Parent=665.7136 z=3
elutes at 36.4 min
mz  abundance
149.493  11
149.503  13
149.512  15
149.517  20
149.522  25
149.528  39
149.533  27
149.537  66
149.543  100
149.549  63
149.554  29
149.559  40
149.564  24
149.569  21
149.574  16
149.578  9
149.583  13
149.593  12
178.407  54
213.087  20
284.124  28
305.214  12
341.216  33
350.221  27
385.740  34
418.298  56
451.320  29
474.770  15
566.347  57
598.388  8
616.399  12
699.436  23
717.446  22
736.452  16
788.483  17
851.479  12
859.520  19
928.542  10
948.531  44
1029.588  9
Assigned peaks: {"y1 +K[TMTpro]": 451.320, "y2 +D": 566.347, "y4 +AV": 736.452, "y5 +D": 851.479, "y6 +P": 948.531, "y6^2": 474.770, "b1 +[TMTpro]-L": 418.298, "b3 +PT": 616.399, "b4 +T": 717.446, "b5 +A": 788.483, "b6 +A": 859.520, "b3-H2O": 598.388, "b4-H2O": 699.436, "b7-H2O": 928.542, "b8-H2O": 1029.588, "internal PDA": 284.124, "cleaved tag": 305.214}
Interpretation: [TMTpro]-LPTTAASTPDAVDK[TMTpro], 50% or [TMTpro]-IPTTAASTPDAVDK[TMTpro], 50%
These differ only by I and L, which have the same mass.
Precursor neutral mass: 1994.119 Da

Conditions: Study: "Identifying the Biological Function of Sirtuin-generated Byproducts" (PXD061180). The origin of the sample is Homo sapiens. Experimental condition: strain: HCT116; material: cell lysate; extract: soluble fraction after 48-58 °C heat gradient; multiplexed treatments: water control, O-acetyl-ADP-ribose, ADP-ribose, nicotinamide, NAD, AMP (1 mM each). Protease: trypsin. Acquisition details: instrument Orbitrap Fusion Lumos, fragmentation HCD.